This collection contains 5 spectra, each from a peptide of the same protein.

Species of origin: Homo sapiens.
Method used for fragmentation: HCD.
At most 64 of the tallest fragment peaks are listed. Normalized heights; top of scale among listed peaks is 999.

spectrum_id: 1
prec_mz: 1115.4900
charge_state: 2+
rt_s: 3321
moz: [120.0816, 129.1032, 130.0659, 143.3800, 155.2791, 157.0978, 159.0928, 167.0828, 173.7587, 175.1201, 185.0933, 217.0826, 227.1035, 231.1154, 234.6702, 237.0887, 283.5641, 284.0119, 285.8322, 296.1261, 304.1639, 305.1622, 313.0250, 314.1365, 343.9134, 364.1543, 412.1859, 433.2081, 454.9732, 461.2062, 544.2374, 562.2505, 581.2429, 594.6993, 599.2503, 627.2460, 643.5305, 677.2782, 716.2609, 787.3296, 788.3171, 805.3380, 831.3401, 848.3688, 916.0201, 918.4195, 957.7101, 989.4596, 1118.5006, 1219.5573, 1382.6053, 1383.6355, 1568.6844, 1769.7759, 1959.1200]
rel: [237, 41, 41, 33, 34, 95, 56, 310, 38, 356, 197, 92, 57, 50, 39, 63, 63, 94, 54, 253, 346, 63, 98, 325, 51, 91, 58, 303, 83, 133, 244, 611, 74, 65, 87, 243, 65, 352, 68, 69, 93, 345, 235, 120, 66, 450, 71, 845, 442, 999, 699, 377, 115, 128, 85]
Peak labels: 175.12 [y1 +R], 304.16 [y2 +E], 433.21 [y3 +E], 562.25 [y4 +E], 677.28 [y5 +D], 805.34 [y6 +Q], 918.42 [y7 +L], 989.46 [y8 +A], 1118.50 [y9 +E], 1219.56 [y10 +T], 1382.61 [y11 +Y], 1568.68 [y12 +W], 1769.78 [y14 +SN], 185.09 [b2 +PS], 314.14 [b3 +E], 461.21 [b4 +F], 848.37 [b7 +SNW], 544.24 [y4-H2O], 787.33 [y6-H2O], 788.32 [y6-NH3], 167.08 [b2-H2O], 296.13 [b3-H2O], 831.34 [b7-NH3], 157.10 [a2], 217.08 [internal-SE], 364.15 [internal-SEF], 120.08 [immonium F], 159.09 [immonium W]
Interpretation: PSEFSNWYTEALQDEEER
Chance of being right: 99%

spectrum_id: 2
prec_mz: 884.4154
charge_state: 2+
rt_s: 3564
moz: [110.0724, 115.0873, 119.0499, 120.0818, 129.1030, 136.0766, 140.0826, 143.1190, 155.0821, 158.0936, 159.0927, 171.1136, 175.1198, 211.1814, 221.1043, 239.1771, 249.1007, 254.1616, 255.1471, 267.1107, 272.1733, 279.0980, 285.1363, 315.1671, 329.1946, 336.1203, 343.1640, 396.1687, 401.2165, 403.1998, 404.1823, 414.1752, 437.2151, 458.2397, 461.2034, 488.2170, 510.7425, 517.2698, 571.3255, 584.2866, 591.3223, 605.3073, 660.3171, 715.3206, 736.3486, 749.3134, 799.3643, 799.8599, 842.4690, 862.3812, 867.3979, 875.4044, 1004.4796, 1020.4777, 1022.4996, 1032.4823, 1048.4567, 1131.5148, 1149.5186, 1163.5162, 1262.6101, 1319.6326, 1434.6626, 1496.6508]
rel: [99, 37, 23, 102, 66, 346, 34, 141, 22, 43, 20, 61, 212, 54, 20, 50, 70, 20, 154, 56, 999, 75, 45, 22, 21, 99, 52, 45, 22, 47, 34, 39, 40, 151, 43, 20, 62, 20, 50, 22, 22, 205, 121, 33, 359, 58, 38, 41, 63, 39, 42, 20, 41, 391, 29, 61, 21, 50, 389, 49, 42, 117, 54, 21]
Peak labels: 175.12 [y1 +R], 272.17 [y2 +P], 401.22 [y3 +E], 458.24 [y4 +G], 605.31 [y5 +F], 736.35 [y6 +M], 1020.48 [y8 +HF], 510.74 [y8++], 1149.52 [y9 +E], 1262.61 [y10 +I], 1319.63 [y11 +G], 660.32 [y11++], 1434.66 [y12 +D], 799.36 [y13++ +Y], 171.11 [b2 +GL], 1032.48 [b9], 1163.52 [b10 +M], 1496.65 [b13 +FGE], 158.09 [y1-NH3], 254.16 [y2-H2O], 255.15 [y2-NH3], 1131.51 [y9-H2O], 488.22 [b5-H2O], 867.40 [b8-H2O], 143.12 [a2], 875.40 [precursor-H2O++], 249.10 [internal-EH-H2O], 267.11 [internal-EH], 279.10 [internal-YD], 285.14 [internal-HF], 336.12 [internal-YDG], 437.22 [internal-GIEH], 110.07 [immonium H], 120.08 [immonium F], 136.08 [immonium Y], 799.86 [y13++ isotope]
Interpretation: GLYDGIEHFMFGEPR
Chance of being right: 99%

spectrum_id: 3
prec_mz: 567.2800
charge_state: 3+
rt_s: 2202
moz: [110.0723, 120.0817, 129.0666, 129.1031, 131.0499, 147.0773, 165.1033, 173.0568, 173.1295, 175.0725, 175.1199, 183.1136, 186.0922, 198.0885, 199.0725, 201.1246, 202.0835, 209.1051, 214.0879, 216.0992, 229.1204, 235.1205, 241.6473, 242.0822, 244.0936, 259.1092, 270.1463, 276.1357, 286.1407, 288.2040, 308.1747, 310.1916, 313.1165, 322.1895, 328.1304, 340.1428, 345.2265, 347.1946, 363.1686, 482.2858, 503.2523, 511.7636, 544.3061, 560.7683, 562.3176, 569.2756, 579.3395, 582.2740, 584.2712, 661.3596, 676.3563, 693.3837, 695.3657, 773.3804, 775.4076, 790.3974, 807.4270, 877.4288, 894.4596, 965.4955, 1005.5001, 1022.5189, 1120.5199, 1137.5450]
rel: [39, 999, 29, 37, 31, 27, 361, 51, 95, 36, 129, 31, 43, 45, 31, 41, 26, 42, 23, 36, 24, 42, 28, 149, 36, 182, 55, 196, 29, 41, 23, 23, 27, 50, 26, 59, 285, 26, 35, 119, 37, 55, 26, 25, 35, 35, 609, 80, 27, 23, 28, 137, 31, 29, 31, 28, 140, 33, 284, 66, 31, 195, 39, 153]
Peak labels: 175.12 [y1 +R], 288.20 [y2 +L], 345.23 [y3 +G], 482.29 [y4 +H], 241.65 [y4++], 579.34 [y5 +P], 693.38 [y6 +N], 347.19 [y6++], 807.43 [y7 +N], 894.46 [y8 +S], 965.50 [y9 +A], 1022.52 [y10 +G], 511.76 [y10++], 1137.55 [y11 +D], 569.28 [y11++], 276.14 [b2 +FQ], 363.17 [b3 +S], 562.32 [y5-NH3], 676.36 [y6-NH3], 790.40 [y7-NH3], 877.43 [y8-NH3], 1005.50 [y10-NH3], 503.25 [y10-NH3++], 1120.52 [y11-NH3], 560.77 [y11-NH3++], 259.11 [b2-NH3], 129.07 [internal-GA], 147.08 [internal-SS-CO], 173.06 [internal-DG], 173.13 [internal-SL-CO], 175.07 [internal-SS], 183.11 [internal-SL-H2O], 198.09 [internal-QS-H2O], 201.12 [internal-SL], 202.08 [internal-SN], 216.10 [internal-QS], 229.12 [internal-LD], 235.12 [internal-PH], 244.09 [internal-DGA], 286.14 [internal-LDG], 308.17 [internal-HGL], 110.07 [immonium H], 120.08 [immonium F]
Interpretation: FQSSLDGASNNPHGLR
Chance of being right: 99%

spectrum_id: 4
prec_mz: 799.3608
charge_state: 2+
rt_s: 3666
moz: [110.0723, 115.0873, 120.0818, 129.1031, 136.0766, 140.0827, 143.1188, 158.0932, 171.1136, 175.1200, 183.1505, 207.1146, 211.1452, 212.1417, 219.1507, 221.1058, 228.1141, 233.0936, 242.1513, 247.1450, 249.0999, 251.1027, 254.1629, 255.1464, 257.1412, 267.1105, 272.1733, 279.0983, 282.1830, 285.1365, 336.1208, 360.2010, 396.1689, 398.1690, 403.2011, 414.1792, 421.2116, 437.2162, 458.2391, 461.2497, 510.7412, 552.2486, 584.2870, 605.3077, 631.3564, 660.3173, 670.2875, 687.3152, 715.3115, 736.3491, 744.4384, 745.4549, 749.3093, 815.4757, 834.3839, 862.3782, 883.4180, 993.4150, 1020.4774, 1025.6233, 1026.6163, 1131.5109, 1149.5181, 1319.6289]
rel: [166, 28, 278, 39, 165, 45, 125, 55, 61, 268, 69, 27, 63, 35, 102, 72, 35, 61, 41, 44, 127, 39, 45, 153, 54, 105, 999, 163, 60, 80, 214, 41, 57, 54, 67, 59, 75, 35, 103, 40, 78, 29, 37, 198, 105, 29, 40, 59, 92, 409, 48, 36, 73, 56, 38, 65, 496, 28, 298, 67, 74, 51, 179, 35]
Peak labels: 175.12 [y1 +R], 272.17 [y2 +P], 458.24 [y4 +GE], 605.31 [y5 +F], 736.35 [y6 +M], 883.42 [y7 +F], 1020.48 [y8 +H], 510.74 [y8++], 1149.52 [y9 +E], 1319.63 [y11 +GI], 660.32 [y11++], 279.10 [b2 +YD], 336.12 [b3 +G], 715.31 [b6 +IEH], 862.38 [b7 +F], 993.42 [b8 +M], 158.09 [y1-NH3], 254.16 [y2-H2O], 255.15 [y2-NH3], 1131.51 [y9-H2O], 251.10 [a2], 687.32 [a6], 834.38 [a7], 143.12 [internal-GI-CO], 171.11 [internal-GI], 249.10 [internal-EH-H2O], 257.14 [internal-HF-CO], 267.11 [internal-EH], 285.14 [internal-HF], 396.17 [internal-EHF-H2O], 414.18 [internal-EHF], 437.22 [internal-GIEH], 110.07 [immonium H], 120.08 [immonium F], 136.08 [immonium Y]
Interpretation: YDGIEHFMFGEPR
Chance of being right: 99%

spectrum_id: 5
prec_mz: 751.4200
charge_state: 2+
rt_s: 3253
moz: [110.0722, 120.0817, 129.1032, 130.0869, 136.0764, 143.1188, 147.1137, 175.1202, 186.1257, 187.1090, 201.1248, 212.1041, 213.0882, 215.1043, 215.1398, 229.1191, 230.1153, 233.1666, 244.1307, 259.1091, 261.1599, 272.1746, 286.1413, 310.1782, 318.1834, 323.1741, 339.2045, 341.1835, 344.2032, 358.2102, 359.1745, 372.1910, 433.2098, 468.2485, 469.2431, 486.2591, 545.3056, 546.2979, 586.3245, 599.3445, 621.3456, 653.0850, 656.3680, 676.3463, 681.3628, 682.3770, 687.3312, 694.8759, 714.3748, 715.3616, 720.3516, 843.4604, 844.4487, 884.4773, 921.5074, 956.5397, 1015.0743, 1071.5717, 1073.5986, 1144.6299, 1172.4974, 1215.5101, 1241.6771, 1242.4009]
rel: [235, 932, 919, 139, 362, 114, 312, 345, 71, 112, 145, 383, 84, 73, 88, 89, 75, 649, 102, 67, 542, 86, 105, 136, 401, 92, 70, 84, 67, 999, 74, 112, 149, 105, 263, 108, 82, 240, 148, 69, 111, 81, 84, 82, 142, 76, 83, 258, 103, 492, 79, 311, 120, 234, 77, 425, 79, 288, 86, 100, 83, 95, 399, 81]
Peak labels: 147.11 [y1 +K], 358.21 [y3 +PN], 586.32 [y5 +VE], 715.36 [y6 +E], 843.46 [y7 +K], 956.54 [y8 +L], 1071.57 [y9 +D], 694.88 [y12++ +FGL], 261.16 [b2 +IF], 318.18 [b3 +G], 546.30 [b5 +LD], 1144.63 [b10], 1241.68 [b11 +P], 621.35 [b11++], 129.10 [y1-H2O], 130.09 [y1-NH3], 244.13 [y2-NH3], 341.18 [y3-NH3], 469.24 [y4-H2O], 233.17 [a2], 201.12 [internal-LD-CO], 212.10 [internal-PN], 229.12 [internal-LD], 286.14 [internal-GLD], 433.21 [internal-FGLD], 486.26 [internal-DLKE], 120.08 [immonium F]
Interpretation: IFGLDLKEVEPNK
Chance of being right: 99%

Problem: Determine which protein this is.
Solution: Melanoma-associated antigen B10 (MAGEB10, Q96LZ2).

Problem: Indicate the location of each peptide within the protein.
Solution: FQSSLDGASNNPHGLR (50-65), IFGLDLKEVEPNK (163-175), GLYDGIEHFMFGEPR (231-245), YDGIEHFMFGEPR (233-245), PSEFSNWYTEALQDEEER (300-317).

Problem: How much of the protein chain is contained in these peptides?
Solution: They account for 62 of the protein's 347 residues (18%).